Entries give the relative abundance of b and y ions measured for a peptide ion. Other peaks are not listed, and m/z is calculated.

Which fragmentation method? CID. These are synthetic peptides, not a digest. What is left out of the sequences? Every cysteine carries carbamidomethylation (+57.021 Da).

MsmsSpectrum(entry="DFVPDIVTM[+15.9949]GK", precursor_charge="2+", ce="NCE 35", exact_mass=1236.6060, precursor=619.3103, peaks=[(204.134, 36, "y2"), (263.103, 3027, "b2"), (276.147, 2, "y5(2+)"), (351.170, 50, "y3"), (362.171, 3183, "b3"), (390.202, 7, "y7(2+)"), (438.728, 2333, "y8(2+)"), (452.217, 316, "y4"), (459.224, 47, "b4"), (488.263, 1153, "y9(2+)"), (551.286, 325, "y5"), (561.797, 48, "y10(2+)"), (574.251, 20, "b5"), (664.370, 84, "y6"), (687.335, 256, "b6"), (779.397, 92, "y7"), (786.403, 203, "b7"), (876.450, 9999, "y8"), (887.451, 78, "b8"), (975.518, 568, "y9"), (1034.486, 62, "b9"), (1091.508, 15, "b10")])

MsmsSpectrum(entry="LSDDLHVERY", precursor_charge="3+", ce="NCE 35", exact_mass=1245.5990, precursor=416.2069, peaks=[(182.081, 59, "y1"), (201.123, 663, "b2"), (234.116, 24, "y3(2+)"), (283.650, 17, "y4(2+)"), (316.150, 53, "b3"), (338.182, 45, "y2"), (341.164, 131, "b6(2+)"), (352.180, 132, "y5(2+)"), (390.698, 30, "b7(2+)"), (408.722, 1656, "y6(2+)"), (431.177, 613, "b4"), (455.219, 3, "b8(2+)"), (466.235, 323, "y7(2+)"), (467.225, 189, "y3"), (523.749, 6537, "y8(2+)"), (533.270, 19, "b9(2+)"), (544.261, 16, "b5"), (566.293, 433, "y4"), (567.265, 9999, "y9(2+)"), (681.320, 20, "b6"), (703.352, 62, "y5"), (816.436, 9, "y6"), (909.431, 1, "b8"), (931.463, 2, "y7")])

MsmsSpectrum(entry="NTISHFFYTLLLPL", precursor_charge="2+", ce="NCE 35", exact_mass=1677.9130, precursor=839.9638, peaks=[(329.182, 39, "b3"), (342.239, 412, "y3"), (416.214, 31, "b4"), (424.208, 47, "b7(2+)"), (455.323, 119, "y4"), (553.273, 158, "b5"), (556.264, 470, "b9(2+)"), (568.407, 176, "y5"), (612.806, 898, "b10(2+)"), (632.360, 86, "y10(2+)"), (669.348, 2746, "b11(2+)"), (669.455, 2746, "y6"), (675.876, 267, "y11(2+)"), (700.341, 424, "b6"), (725.890, 4013, "b12(2+)"), (732.419, 514, "y12(2+)"), (774.417, 3952, "b13(2+)"), (782.942, 4917, "y13(2+)"), (832.518, 289, "y7"), (847.410, 66, "b7"), (979.586, 204, "y8"), (1010.473, 81, "b8"), (1111.521, 301, "b9"), (1126.655, 227, "y9"), (1224.605, 663, "b10"), (1337.689, 1205, "b11"), (1350.746, 130, "y11"), (1450.773, 9999, "b12"), (1463.830, 71, "y12"), (1564.877, 24, "y13")])

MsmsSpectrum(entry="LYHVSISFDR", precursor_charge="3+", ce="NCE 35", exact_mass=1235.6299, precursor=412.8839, peaks=[(175.119, 490, "y1"), (219.111, 1014, "y3(2+)"), (257.145, 63, "b4(2+)"), (262.627, 5126, "y4(2+)"), (277.155, 251, "b2"), (290.146, 3022, "y2"), (300.661, 642, "b5(2+)"), (319.169, 923, "y5(2+)"), (357.203, 2314, "b6(2+)"), (362.685, 105, "y6(2+)"), (400.719, 2783, "b7(2+)"), (414.214, 29, "b3"), (437.214, 6103, "y3"), (474.253, 43, "b8(2+)"), (480.749, 696, "y8(2+)"), (513.282, 530, "b4"), (524.246, 9999, "y4"), (531.766, 311, "b9(2+)"), (562.280, 1527, "y9(2+)"), (600.314, 2306, "b5"), (637.330, 732, "y5"), (713.398, 1821, "b6"), (724.362, 191, "y6"), (800.430, 373, "b7"), (823.431, 37, "y7")])

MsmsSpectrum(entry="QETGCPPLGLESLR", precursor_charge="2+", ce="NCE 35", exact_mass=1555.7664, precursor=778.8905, peaks=[(258.108, 158, "b2"), (288.203, 62, "y2"), (359.156, 95, "b3"), (375.235, 379, "y3"), (394.237, 12, "y7(2+)"), (416.178, 1032, "b4"), (442.764, 109, "y8(2+)"), (491.290, 2942, "y9(2+)"), (504.278, 580, "y4"), (571.305, 290, "y10(2+)"), (576.208, 1132, "b5"), (599.816, 60, "y11(2+)"), (617.362, 287, "y5"), (650.340, 274, "y12(2+)"), (673.261, 78, "b6"), (674.383, 1699, "y6"), (714.861, 54, "y13(2+)"), (770.314, 8915, "b7"), (787.467, 160, "y7"), (883.398, 307, "b8"), (884.520, 857, "y8"), (940.419, 76, "b9"), (981.573, 9999, "y9"), (1053.503, 196, "b10"), (1141.603, 346, "y10"), (1182.546, 148, "b11"), (1198.625, 498, "y11"), (1269.578, 35, "b12"), (1299.673, 751, "y12"), (1382.662, 122, "b13"), (1428.715, 24, "y13")])

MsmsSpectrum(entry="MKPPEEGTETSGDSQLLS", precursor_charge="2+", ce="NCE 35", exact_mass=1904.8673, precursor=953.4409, peaks=[(332.218, 94, "y3"), (454.248, 40, "b4"), (460.277, 137, "y4"), (500.226, 25, "b9(2+)"), (547.309, 181, "y5"), (550.750, 136, "b10(2+)"), (583.291, 277, "b5"), (594.266, 150, "b11(2+)"), (662.336, 25, "y6"), (680.290, 32, "b13(2+)"), (712.333, 563, "b6"), (719.357, 192, "y7"), (723.806, 152, "b14(2+)"), (787.836, 622, "b15(2+)"), (806.389, 605, "y8"), (844.378, 1878, "b16(2+)"), (870.403, 489, "b8"), (887.921, 308, "y17(2+)"), (900.920, 4262, "b17(2+)"), (907.437, 889, "y9"), (999.445, 1322, "b9"), (1036.479, 272, "y10"), (1100.493, 1889, "b10"), (1137.527, 37, "y11"), (1187.525, 1110, "b11"), (1194.548, 621, "y12"), (1244.546, 198, "b12"), (1323.591, 483, "y13"), (1359.573, 1883, "b13"), (1446.605, 755, "b14"), (1452.634, 21, "y14"), (1549.686, 129, "y15"), (1574.664, 1110, "b15"), (1646.739, 9999, "y16"), (1687.748, 281, "b16")])

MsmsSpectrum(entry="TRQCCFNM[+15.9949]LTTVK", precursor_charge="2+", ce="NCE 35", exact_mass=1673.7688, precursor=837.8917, peaks=[(246.181, 1431, "y2"), (258.156, 1388, "b2"), (347.229, 2712, "y3"), (386.215, 1490, "b3"), (411.723, 919, "y7(2+)"), (427.176, 1273, "b6(2+)"), (448.277, 4101, "y4"), (484.197, 1119, "b7(2+)"), (485.257, 752, "y8(2+)"), (546.245, 2005, "b4"), (557.715, 5800, "b8(2+)"), (561.361, 5497, "y5"), (565.273, 1959, "y9(2+)"), (614.257, 5859, "b9(2+)"), (645.288, 3283, "y10(2+)"), (706.276, 9096, "b5"), (708.396, 2983, "y6"), (709.317, 9999, "y11(2+)"), (715.305, 4611, "b11(2+)"), (764.839, 6035, "b12(2+)"), (787.368, 2231, "y12(2+)"), (822.439, 3752, "y7"), (853.344, 1398, "b6"), (967.387, 2776, "b7"), (969.507, 1581, "y8"), (1114.423, 2651, "b8"), (1129.538, 1273, "y9"), (1227.507, 2685, "b9"), (1289.569, 440, "y10"), (1328.554, 4084, "b10"), (1417.627, 594, "y11"), (1429.602, 2922, "b11"), (1528.671, 4819, "b12")])

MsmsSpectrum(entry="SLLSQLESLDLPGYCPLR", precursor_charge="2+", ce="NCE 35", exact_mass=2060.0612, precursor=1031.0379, peaks=[(314.207, 21, "b3"), (385.256, 451, "y3"), (401.239, 29, "b4"), (529.298, 94, "b5"), (545.286, 1412, "y4"), (602.313, 7, "y10(2+)"), (642.382, 127, "b6"), (645.829, 4, "y11(2+)"), (708.350, 171, "y5"), (710.350, 189, "y12(2+)"), (765.371, 311, "y6"), (766.893, 152, "y13(2+)"), (771.425, 366, "b7"), (830.922, 34, "y14(2+)"), (858.457, 177, "b8"), (862.424, 9999, "y7"), (874.438, 169, "y15(2+)"), (930.980, 178, "y16(2+)"), (971.541, 828, "b9"), (975.508, 1734, "y8"), (987.522, 86, "y17(2+)"), (1086.568, 1354, "b10"), (1090.535, 2174, "y9"), (1199.652, 2815, "b11"), (1203.619, 503, "y10"), (1290.651, 1140, "y11"), (1296.705, 159, "b12"), (1353.726, 87, "b13"), (1419.694, 721, "y12"), (1516.789, 936, "b14"), (1532.778, 274, "y13"), (1660.836, 86, "y14"), (1676.820, 338, "b15"), (1747.868, 16, "y15"), (1773.873, 25, "b16"), (1886.957, 95, "b17")])

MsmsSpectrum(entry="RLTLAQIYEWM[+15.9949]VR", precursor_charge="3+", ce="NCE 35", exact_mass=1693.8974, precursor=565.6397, peaks=[(175.119, 641, "y1"), (186.124, 19, "b3(2+)"), (211.115, 54, "y3(2+)"), (270.192, 130, "b2"), (274.187, 2195, "y2"), (278.184, 313, "b5(2+)"), (304.155, 521, "y4(2+)"), (342.214, 1656, "b6(2+)"), (368.676, 491, "y5(2+)"), (371.240, 203, "b3"), (398.756, 4416, "b7(2+)"), (421.223, 1880, "y3"), (450.208, 6391, "y6(2+)"), (480.287, 6542, "b8(2+)"), (484.324, 699, "b4"), (506.750, 1506, "y7(2+)"), (544.809, 9999, "b9(2+)"), (555.361, 1044, "b5"), (570.779, 12, "y8(2+)"), (607.302, 7509, "y4"), (637.848, 1734, "b10(2+)"), (683.420, 5859, "b6"), (711.366, 4406, "b11(2+)"), (713.363, 81, "y11(2+)"), (736.345, 6161, "y5"), (760.900, 5024, "b12(2+)"), (769.905, 13, "y12(2+)"), (796.504, 5429, "b7"), (899.408, 6454, "y6"), (959.567, 585, "b8"), (1012.492, 987, "y7"), (1088.610, 459, "b9")])

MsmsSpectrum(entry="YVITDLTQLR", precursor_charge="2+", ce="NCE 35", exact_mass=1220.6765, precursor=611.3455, peaks=[(175.119, 256, "y1"), (263.139, 5473, "b2"), (288.203, 1872, "y2"), (373.214, 43, "y6(2+)"), (376.223, 2024, "b3"), (416.262, 1861, "y3"), (477.271, 1561, "b4"), (480.280, 2805, "y8(2+)"), (517.309, 3584, "y4"), (529.814, 339, "y9(2+)"), (592.298, 1647, "b5"), (630.393, 2174, "y5"), (705.382, 1564, "b6"), (745.420, 4455, "y6"), (806.429, 864, "b7"), (846.468, 9169, "y7"), (934.488, 972, "b8"), (959.552, 9999, "y8"), (1047.572, 776, "b9"), (1058.620, 171, "y9")])